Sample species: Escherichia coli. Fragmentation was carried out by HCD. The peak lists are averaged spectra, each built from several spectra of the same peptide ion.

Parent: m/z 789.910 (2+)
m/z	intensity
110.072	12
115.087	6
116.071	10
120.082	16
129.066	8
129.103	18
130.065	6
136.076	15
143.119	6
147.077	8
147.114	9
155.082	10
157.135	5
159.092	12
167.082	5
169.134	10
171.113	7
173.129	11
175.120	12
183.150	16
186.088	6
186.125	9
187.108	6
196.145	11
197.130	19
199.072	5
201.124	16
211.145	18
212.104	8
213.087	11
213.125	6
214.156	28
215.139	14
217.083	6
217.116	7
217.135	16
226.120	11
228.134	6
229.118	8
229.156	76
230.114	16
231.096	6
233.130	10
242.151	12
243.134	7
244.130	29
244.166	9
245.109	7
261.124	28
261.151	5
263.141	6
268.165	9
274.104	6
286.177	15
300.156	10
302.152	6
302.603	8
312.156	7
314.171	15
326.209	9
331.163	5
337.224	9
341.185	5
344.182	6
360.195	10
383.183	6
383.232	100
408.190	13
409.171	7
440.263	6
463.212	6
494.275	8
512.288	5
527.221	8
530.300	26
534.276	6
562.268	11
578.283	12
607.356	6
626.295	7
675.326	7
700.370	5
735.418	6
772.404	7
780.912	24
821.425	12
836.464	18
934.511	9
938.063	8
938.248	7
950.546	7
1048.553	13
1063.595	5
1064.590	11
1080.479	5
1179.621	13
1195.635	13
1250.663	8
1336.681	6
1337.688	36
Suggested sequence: QISADN[+0.9840]LTQLTAFR
Certainty: 0.99
Matched intensity: 18%
Bonds covered: 9 of 13
Order taken from the database: Q1-I2, N6-L7, T11-F13
Interpreted peaks: 175.120 [y(1)]; 494.275 [y(4)]; 607.356 [y(5)]; 735.418 [y(6)]; 836.464 [y(7)]; 1064.590 [y(9)]; 1179.621 [y(10)]; 1250.663 [y(11)]; 1337.688 [y(12)]; 242.151 [b(2)]; 312.156 [b(3)-NH3]; 383.183 [b(4)-NH3]; 214.156 [a(2)]; 780.912 [prec-H2O 2+]; 120.082 [imm. F]